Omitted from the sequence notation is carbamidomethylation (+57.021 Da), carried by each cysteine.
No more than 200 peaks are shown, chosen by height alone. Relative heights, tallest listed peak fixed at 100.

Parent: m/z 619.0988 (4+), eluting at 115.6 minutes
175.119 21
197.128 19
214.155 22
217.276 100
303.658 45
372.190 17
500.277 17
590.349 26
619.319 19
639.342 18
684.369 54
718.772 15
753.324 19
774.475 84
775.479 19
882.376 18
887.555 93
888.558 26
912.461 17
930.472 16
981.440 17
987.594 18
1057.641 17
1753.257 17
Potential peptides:
* QIFVVDPMLATGGSAVLAIDSLKK	60%
What each peak is: a2 214.155; b3-NH3 372.190; y5 590.349; b6-H2O 684.369; y7 774.475; y7 isotope 775.479; y8 887.555; y8 isotope 888.558; b8-H2O 912.461; b8 930.472

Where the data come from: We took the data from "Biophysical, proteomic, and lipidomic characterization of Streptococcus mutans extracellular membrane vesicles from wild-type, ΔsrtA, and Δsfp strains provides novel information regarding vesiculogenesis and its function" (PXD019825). Species: Streptococcus mutans serotype C. Sample conditions: material: cytoplasmic membrane; medium: Terleckyj defined medium; genotype: wild type. Proteolytic enzyme: trypsin. Instrument for these spectra: Q Exactive HF.